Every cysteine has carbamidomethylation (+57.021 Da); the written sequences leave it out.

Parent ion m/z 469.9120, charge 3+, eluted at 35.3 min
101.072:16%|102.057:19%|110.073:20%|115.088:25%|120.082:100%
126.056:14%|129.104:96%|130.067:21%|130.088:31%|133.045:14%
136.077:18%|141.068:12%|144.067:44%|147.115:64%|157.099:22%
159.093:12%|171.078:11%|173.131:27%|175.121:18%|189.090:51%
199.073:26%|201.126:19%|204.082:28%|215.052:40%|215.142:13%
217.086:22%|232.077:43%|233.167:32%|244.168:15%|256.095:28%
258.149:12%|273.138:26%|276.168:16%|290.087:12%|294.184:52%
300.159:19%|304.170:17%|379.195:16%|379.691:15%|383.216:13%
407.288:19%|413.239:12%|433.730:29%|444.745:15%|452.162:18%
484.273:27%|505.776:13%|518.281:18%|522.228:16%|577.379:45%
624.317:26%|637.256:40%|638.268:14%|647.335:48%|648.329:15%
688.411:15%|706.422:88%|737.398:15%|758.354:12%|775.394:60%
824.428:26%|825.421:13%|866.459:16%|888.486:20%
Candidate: DTGVFLQYTHAR
Estimated confidence: almost certain
Theoretical neutral mass: 1406.6943 Da
Bond coverage: 8 of 11
Source protein: Probable arginine--tRNA ligase, mitochondrial (RARS2, Q5T160)
Protein positions: 458-469
Taxon: Homo sapiens
Neutral mass: 1406.714 Da
Stretches of unproven order: D1-T2, G3-V4, H10-A11
Peak annotations:
101.072,Q immonium
110.073,H immonium
120.082,F immonium
136.077,Y immonium
175.121,y1
189.090,a2
199.073,b2-H2O
217.086,b2
256.095,b3-H2O
258.149,int(TGV)
304.170,int(GVF)
379.195,y6-H2O++
379.691,y6-NH3++
383.216,y3
444.745,y7++
484.273,y4
518.281,y8++
647.335,y5
775.394,y6
888.486,y7

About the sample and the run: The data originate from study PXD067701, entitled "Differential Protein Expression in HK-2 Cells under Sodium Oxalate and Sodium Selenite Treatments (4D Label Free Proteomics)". The sample originates from Homo sapiens. The sample: strain: HK-2; material: cells; treatment: sodium oxalate. The proteins underwent trypsin digestion. Acquired on Q Exactive with HCD.